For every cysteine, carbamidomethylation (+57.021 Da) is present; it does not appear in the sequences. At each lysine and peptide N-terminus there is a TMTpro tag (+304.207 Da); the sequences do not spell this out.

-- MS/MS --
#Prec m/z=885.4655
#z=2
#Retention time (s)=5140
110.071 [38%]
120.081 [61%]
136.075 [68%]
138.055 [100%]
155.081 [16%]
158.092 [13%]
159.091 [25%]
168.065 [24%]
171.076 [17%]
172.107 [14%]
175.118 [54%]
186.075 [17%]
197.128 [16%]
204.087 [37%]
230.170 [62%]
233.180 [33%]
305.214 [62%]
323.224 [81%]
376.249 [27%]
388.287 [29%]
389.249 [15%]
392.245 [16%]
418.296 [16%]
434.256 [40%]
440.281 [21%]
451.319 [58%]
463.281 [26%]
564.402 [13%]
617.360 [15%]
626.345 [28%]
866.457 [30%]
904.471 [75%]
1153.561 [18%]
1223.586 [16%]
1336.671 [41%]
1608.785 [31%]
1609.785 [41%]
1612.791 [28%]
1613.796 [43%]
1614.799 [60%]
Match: ELGFDASEVELTR
Match probability: 99%
Also possible: none
Elemental formula: C71[13C]7H125N17[15N]2O27 | Monoisotopic mass: 1768.9168 Da | Matched intensity: 31%
Matched peaks: {"120.08": "immonium F", "158.09": "y1-NH3+", "175.12": "y1+", "305.21": "intact tag", "389.25": "y3+", "434.26": "b1+", "617.36": "y5+", "866.46": "b5+", "904.47": "y8+", "1153.56": "b8+", "1223.59": "y11+", "1336.67": "y12+"}

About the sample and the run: Material from Homo sapiens was analysed. The sample was digested using trypsin. Acquisition: HCD on Orbitrap Exploris 480.